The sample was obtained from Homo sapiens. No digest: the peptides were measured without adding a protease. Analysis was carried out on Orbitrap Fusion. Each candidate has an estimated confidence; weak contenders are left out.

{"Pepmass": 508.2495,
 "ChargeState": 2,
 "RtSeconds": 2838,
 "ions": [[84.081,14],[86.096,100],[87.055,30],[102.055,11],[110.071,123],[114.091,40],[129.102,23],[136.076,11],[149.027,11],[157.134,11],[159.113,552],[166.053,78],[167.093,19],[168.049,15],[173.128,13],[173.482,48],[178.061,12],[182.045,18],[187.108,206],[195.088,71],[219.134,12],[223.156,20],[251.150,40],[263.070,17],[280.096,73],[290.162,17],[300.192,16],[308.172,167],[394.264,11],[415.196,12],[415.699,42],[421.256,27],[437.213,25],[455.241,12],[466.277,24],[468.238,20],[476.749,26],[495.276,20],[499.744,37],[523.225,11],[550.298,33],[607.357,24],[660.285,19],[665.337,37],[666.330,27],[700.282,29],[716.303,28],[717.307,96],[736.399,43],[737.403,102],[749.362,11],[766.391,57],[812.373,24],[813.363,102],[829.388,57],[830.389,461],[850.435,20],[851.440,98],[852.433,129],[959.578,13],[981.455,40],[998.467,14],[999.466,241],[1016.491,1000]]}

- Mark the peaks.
  86.096 -> imm(L/I), 87.055 -> imm(N), 102.055 -> imm(E), 110.071 -> imm(H), 159.113 -> a2, 166.053 -> y1, 187.108 -> b2, 263.070 -> y2-NH3, 280.096 -> y2, 300.192 -> b3, 308.172 -> internal-LGH, 415.196 -> y7²⁺, 421.256 -> internal-LGHL, 437.213 -> internal-GHLE, 607.357 -> b6, 716.303 -> y6, 736.399 -> b7, 829.388 -> y7, 850.435 -> b8

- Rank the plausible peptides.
  * SVLGHLENM[+15.9949] [99%]

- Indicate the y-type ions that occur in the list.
  y1, y2, y6 and y7.

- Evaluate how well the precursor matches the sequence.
  The expected m/z is 508.2475, making the error +4.0 ppm.